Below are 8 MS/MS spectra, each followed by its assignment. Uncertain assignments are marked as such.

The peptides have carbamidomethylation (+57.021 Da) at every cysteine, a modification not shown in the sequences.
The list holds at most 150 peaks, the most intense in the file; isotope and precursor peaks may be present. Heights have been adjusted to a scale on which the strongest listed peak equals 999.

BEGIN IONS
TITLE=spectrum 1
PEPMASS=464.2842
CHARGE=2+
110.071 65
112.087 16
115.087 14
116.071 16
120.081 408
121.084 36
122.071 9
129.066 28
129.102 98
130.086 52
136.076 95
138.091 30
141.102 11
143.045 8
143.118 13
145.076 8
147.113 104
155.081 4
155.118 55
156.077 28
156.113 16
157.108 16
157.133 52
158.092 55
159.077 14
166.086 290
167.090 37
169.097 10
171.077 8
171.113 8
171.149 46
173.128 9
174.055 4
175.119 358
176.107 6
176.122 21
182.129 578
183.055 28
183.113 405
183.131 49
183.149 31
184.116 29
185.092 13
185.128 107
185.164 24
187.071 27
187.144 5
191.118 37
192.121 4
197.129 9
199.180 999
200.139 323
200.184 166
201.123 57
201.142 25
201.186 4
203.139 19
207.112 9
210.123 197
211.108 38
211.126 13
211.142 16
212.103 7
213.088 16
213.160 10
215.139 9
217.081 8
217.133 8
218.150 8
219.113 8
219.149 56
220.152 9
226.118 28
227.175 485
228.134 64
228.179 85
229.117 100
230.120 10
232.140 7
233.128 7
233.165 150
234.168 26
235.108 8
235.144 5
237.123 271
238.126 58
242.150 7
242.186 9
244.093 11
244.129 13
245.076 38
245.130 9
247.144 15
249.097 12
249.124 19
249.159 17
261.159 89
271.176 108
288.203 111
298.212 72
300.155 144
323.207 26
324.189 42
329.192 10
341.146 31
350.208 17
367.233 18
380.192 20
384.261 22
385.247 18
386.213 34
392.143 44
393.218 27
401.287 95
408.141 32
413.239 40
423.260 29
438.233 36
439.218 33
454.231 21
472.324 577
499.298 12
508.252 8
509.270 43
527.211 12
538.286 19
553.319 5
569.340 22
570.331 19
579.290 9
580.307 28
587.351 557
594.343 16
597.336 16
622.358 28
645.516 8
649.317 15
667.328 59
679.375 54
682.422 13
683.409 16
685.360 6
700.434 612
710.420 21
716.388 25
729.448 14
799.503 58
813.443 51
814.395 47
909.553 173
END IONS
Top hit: QVLDALLR 99%
Mods: none | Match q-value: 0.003 | Protein: Uncharacterized protein LOC118271863 (LOC118271863, A0A9R0ELZ8) | Measured neutral mass: 926.554 Da
Interpreted peaks: 175.119 (y1+) | 288.203 (y2+) | 401.287 (y3+) | 472.324 (y4+) | 587.351 (y5+) | 700.434 (y6+) | 799.503 (y7+) | 228.134 (b2+) | 157.108 (y1-H2O+) | 158.092 (y1-NH3+) | 271.176 (y2-NH3+) | 384.261 (y3-NH3+) | 569.340 (y5-H2O+) | 682.422 (y6-H2O+) | 683.409 (y6-NH3+) | 210.123 (b2-H2O+) | 211.108 (b2-NH3+) | 323.207 (b3-H2O+) | 324.189 (b3-NH3+) | 438.233 (b4-H2O+) | 439.218 (b4-NH3+) | 509.270 (b5-H2O+) | 622.358 (b6-H2O+) | 200.139 (a2+) | 298.212 (internal ALL) | 300.155 (internal LDA) | 413.239 (internal LDAL) | 112.087 (imm. R-NH3) | 176.122 (y1+ isotope) | 201.142 (a2+ isotope) | 211.126 (b2-H2O+ isotope)

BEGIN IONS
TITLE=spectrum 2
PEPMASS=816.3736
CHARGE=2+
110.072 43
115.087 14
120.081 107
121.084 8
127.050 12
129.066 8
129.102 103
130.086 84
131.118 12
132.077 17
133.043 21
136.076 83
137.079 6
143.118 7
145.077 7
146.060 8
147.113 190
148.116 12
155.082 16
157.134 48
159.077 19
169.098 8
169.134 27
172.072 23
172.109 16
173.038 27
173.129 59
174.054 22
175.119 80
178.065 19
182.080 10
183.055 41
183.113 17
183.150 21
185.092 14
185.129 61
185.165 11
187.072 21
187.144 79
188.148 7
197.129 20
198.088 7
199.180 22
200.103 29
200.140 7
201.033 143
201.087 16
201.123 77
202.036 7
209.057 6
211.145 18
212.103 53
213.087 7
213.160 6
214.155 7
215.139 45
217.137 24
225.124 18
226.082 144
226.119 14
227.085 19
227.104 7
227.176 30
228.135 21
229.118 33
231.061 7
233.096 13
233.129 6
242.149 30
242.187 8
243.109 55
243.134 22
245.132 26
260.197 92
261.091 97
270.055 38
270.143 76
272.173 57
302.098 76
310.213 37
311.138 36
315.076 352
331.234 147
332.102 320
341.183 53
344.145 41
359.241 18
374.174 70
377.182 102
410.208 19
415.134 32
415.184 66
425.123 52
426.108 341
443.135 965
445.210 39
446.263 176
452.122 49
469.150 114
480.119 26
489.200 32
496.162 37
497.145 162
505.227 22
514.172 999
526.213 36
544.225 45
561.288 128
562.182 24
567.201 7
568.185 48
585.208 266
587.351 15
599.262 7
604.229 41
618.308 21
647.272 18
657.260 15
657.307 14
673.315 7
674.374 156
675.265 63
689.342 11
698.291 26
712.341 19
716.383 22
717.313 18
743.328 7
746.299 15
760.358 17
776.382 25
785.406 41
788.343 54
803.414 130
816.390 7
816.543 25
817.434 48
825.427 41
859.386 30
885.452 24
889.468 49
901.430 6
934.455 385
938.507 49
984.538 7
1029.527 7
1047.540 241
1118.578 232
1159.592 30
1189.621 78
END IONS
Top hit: unassigned
Measured neutral mass: 1630.733 Da

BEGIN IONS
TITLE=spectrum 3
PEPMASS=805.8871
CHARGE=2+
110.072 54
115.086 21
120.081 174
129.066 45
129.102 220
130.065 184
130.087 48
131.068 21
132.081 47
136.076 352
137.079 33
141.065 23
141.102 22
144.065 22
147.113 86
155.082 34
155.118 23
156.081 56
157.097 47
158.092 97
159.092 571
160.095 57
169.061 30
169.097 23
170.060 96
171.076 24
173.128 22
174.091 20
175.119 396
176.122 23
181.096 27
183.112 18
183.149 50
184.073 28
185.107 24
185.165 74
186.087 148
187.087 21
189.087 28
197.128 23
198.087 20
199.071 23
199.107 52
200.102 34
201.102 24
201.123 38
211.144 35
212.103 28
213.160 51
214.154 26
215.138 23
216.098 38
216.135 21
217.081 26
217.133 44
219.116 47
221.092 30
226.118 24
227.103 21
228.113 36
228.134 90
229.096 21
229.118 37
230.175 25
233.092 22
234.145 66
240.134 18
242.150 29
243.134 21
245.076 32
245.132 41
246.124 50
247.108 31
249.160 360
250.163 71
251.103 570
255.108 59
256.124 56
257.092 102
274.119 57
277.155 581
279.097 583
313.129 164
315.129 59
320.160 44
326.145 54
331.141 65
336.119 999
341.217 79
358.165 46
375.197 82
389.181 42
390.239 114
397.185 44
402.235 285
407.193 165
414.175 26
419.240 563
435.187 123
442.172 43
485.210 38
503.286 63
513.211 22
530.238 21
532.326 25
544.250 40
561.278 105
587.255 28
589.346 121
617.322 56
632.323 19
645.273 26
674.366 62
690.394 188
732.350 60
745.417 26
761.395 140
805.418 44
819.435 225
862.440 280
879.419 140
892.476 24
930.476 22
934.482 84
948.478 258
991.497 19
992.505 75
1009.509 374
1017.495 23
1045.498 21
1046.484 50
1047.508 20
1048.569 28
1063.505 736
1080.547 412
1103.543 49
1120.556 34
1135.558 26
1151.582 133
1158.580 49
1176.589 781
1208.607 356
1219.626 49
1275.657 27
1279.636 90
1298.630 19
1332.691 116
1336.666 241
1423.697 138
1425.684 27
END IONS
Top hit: unknown
Measured neutral mass: 1609.760 Da

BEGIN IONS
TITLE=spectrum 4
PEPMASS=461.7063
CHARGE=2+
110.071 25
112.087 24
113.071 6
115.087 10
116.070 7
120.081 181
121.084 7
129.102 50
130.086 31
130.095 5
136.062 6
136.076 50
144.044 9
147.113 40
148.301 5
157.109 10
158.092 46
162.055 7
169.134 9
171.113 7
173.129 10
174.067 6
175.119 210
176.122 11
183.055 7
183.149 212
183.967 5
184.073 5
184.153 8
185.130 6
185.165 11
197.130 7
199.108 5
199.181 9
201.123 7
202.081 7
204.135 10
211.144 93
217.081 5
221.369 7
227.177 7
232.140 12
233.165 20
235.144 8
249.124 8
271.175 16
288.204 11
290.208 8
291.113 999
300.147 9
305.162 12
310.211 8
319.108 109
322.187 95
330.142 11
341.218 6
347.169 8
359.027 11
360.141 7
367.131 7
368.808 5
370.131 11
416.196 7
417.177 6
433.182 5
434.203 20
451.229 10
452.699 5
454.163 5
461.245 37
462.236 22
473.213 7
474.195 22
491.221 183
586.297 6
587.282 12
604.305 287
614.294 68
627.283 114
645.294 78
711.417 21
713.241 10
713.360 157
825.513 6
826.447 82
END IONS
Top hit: none found
Measured neutral mass: 921.398 Da

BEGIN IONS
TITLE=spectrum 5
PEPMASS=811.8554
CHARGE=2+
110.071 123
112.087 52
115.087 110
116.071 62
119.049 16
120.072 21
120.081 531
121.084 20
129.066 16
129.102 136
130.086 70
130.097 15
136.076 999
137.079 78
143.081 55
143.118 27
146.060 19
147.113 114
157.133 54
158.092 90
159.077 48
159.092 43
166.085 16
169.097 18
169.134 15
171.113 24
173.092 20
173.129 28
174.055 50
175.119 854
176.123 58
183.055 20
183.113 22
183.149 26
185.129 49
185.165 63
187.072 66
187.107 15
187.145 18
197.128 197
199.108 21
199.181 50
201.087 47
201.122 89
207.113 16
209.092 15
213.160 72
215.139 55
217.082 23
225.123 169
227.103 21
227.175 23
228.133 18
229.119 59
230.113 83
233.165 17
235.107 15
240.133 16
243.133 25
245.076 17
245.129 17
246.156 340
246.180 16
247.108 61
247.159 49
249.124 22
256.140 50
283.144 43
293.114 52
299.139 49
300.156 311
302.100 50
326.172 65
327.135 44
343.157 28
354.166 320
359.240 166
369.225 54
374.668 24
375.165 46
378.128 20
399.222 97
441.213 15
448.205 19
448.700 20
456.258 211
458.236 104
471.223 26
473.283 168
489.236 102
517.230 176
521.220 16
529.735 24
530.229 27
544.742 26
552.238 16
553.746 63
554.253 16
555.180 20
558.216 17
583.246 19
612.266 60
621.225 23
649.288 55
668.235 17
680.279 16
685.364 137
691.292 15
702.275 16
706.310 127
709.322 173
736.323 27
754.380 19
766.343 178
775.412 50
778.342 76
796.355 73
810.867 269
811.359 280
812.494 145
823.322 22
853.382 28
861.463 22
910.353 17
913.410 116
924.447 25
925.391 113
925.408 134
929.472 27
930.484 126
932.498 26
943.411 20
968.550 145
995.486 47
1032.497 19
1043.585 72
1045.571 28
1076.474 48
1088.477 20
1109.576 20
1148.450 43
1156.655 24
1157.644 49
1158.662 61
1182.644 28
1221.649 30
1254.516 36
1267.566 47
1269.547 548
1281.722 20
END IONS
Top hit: no peptide assigned
Measured neutral mass: 1621.696 Da

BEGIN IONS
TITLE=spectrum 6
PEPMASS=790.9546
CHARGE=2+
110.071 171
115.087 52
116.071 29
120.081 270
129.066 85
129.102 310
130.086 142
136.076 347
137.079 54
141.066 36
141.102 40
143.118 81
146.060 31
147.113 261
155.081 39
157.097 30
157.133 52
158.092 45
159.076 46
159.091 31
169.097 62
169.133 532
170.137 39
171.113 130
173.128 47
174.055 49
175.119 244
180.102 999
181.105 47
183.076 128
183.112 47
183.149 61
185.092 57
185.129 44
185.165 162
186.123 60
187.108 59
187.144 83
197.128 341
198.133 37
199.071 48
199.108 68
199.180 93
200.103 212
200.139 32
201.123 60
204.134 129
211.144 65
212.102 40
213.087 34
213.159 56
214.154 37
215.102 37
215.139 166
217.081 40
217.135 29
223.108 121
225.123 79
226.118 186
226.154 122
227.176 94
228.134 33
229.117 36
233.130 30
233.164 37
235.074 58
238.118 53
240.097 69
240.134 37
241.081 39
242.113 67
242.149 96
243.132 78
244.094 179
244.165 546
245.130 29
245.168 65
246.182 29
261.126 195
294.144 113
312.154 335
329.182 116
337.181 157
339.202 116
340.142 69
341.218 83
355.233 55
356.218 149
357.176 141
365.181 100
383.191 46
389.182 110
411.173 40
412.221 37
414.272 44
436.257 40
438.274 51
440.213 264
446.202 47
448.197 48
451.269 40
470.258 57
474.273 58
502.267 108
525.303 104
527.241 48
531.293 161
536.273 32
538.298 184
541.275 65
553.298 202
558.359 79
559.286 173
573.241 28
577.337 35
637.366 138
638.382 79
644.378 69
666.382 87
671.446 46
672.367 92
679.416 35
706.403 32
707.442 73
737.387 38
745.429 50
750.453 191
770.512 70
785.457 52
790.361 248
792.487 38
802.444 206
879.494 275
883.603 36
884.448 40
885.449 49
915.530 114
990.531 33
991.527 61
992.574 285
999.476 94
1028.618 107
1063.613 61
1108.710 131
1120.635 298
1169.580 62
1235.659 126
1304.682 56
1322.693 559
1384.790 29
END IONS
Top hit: unassigned
Measured neutral mass: 1579.895 Da

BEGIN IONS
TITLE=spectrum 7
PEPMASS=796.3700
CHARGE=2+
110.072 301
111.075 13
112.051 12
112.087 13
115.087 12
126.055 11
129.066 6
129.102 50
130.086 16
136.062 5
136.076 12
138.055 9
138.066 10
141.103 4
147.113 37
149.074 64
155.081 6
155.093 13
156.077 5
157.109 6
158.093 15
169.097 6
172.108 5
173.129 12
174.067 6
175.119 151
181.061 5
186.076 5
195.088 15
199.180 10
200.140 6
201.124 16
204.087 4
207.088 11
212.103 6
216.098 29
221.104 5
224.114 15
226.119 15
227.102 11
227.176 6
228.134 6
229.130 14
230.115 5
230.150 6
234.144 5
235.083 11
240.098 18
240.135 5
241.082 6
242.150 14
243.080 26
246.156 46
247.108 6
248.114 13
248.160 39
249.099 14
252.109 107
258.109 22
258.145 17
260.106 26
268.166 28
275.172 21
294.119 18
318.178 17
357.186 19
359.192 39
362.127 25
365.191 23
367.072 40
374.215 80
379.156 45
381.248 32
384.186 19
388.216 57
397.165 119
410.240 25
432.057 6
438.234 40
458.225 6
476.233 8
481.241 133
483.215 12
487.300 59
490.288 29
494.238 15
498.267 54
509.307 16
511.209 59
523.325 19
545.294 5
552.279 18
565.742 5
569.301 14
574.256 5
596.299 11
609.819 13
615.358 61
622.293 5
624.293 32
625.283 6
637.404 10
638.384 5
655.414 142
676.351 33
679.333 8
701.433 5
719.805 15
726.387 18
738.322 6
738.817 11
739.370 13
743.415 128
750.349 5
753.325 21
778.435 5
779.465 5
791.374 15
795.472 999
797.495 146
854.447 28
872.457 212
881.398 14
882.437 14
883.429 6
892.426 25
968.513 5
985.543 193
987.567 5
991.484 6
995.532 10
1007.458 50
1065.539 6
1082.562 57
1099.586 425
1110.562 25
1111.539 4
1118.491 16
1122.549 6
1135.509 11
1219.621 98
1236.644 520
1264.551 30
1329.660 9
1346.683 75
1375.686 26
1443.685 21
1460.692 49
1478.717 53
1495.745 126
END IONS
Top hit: unidentified
Measured neutral mass: 1590.725 Da

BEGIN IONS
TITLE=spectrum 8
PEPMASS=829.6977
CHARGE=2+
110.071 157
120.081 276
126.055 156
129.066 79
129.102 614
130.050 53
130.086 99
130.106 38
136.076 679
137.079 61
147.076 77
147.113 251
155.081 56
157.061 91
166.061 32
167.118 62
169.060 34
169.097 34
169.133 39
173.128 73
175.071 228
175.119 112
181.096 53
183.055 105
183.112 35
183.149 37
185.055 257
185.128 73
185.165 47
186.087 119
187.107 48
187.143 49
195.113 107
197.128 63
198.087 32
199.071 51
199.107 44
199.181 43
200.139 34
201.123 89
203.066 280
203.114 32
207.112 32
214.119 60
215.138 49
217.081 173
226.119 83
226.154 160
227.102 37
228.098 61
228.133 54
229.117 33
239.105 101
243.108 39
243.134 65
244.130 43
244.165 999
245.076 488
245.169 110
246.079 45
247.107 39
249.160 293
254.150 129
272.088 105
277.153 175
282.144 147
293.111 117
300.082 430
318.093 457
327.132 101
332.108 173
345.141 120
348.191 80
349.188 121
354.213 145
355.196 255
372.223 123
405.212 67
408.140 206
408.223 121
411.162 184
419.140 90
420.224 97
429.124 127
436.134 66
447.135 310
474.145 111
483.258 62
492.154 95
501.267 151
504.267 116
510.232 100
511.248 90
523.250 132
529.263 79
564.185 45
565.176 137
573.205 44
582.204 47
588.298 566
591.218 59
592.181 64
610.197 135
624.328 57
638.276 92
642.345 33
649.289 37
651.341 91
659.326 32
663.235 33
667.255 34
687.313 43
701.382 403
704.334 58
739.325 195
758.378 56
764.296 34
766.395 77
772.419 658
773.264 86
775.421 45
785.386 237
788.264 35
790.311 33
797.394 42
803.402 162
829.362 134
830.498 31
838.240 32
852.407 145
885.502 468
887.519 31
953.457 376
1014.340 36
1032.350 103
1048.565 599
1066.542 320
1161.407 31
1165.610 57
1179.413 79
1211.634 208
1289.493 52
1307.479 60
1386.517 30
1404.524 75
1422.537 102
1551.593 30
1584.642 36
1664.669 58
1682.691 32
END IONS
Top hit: unassigned
Measured neutral mass: 1657.381 Da

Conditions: Organisms in this study: Spodoptera frugiperda and Trichoplusia ni. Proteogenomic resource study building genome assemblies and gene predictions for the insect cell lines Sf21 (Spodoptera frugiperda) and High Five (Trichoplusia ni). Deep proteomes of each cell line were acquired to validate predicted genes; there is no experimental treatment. Proteins were proteolysed with trypsin. Processing: isotope clusters collapsed and converted to charge 1; other peaks left as measured.